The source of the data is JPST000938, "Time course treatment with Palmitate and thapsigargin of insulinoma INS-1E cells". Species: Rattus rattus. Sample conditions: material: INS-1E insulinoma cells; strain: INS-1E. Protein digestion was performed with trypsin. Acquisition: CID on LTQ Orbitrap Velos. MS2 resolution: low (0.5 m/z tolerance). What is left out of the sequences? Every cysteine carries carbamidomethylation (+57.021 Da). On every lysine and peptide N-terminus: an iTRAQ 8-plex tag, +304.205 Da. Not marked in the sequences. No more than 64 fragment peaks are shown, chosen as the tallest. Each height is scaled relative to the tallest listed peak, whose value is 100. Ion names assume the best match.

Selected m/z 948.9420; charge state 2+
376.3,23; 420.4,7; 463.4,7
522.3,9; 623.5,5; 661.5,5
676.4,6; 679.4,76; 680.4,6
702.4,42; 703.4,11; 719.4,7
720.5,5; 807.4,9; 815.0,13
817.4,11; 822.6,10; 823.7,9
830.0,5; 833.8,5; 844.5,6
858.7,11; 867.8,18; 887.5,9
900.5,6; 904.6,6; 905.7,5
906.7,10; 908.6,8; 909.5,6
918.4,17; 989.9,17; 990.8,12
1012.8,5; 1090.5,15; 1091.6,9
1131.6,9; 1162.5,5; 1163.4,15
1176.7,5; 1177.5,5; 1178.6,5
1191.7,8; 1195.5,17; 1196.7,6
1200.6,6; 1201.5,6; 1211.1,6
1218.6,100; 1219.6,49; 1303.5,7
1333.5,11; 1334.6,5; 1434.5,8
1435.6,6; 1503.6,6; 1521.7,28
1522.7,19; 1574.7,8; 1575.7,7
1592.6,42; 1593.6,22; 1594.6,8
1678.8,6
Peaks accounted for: 1218.6 (y11), 679.4 (b4), 1219.6 (y11 isotope), 702.4 (y5), 1521.7 (y14), 376.3 (b1), 1522.7 (y14 isotope), 918.4 (y7), 1195.5 (b10), 1090.5 (y9), 815.0 (b13(2+)), 817.4 (y6), 1333.5 (y12), 858.7 (b14(2+)), 703.4 (y5 isotope), 807.4 (b6), 1091.6 (y9 isotope), 908.6 (b7), 1434.5 (y13), 463.4 (b2), 719.4 (b5-NH3), 900.5 (y7-H2O), 676.4 (b11(2+)), 680.4 (b4 isotope), 1201.5 (y11-NH3), 1435.6 (y13 isotope), 1196.7 (b10 isotope), 909.5 (b7 isotope), 1200.6 (y11-H2O), 1178.6 (b10-NH3), 661.5 (b4-H2O)
Best candidate: ASTDGATATDRYNSY (confidence 0.99)
Mods: only the fixed ones; Molecular formula: C72[13C]7H121N22[15N]O31; Bond coverage: 12 of 14; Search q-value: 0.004; Neutral mass: 1895.869 Da; Order not shown by the fragments: G5-A6, Y12-N13